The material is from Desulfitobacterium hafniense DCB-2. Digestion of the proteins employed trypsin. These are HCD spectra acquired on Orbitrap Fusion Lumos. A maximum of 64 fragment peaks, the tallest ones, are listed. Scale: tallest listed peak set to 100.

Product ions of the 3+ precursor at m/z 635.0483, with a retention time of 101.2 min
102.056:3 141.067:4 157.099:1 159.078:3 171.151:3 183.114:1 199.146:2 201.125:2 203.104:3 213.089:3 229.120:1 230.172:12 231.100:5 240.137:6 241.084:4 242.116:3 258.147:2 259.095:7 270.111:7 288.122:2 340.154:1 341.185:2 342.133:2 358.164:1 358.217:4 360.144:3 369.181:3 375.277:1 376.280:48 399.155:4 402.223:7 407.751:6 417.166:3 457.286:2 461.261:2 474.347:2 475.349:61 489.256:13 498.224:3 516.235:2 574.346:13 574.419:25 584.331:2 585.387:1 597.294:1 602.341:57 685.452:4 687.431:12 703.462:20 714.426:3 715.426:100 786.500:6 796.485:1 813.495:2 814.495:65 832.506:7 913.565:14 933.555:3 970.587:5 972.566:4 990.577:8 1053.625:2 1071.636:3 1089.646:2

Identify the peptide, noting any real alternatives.
[+229.1629]-GDSLLVVGTEEVVK[+229.1629] (99%)

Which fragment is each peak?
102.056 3 imm(E)
141.067 4 internal GT-H2O
157.099 1 internal VG
159.078 3 internal GT
171.151 3 internal VV-CO
183.114 1 internal SL-H2O
199.146 2 internal VV
201.125 2 internal SL
203.104 3 internal TE-CO
213.089 3 internal TE-H2O
229.120 1 internal EV
230.172 12 intact tag
231.100 5 internal TE
240.137 6 internal VGT-H2O
241.084 4 internal EE-H2O
242.116 3 unknown
258.147 2 internal VGT
259.095 7 internal EE
270.111 7 internal GTE-H2O
288.122 2 internal GTE
340.154 1 internal EEV-H2O
341.185 2 unknown
342.133 2 internal TEE-H2O
358.164 1 internal EEV
358.217 4 unknown
360.144 3 internal TEE
369.181 3 unknown
375.277 1 unknown
376.280 48 y1
399.155 4 unknown
402.223 7 b2
407.751 6 y5-H2O++
417.166 3 internal GTEE
457.286 2 unknown
461.261 2 a3
474.347 2 unknown
475.349 61 y2
489.256 13 b3
498.224 3 unknown
516.235 2 unknown
574.346 13 a4
574.419 25 y3
584.331 2 b4-H2O
585.387 1 unknown
597.294 1 unknown
602.341 57 b4
685.452 4 y4-H2O
687.431 12 a5
703.462 20 y4
714.426 3 unknown
715.426 100 b5
786.500 6 a6
796.485 1 b6-H2O
813.495 2 unknown
814.495 65 b6
832.506 7 y5
913.565 14 b7
933.555 3 y6
970.587 5 b8
972.566 4 y7-H2O
990.577 8 y7
1053.625 2 b9-H2O
1071.636 3 b9
1089.646 2 y8

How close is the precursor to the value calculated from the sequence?
Using the theoretical m/z of 635.0433, one obtains an error of +7.9 ppm.

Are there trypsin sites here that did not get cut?
No, none.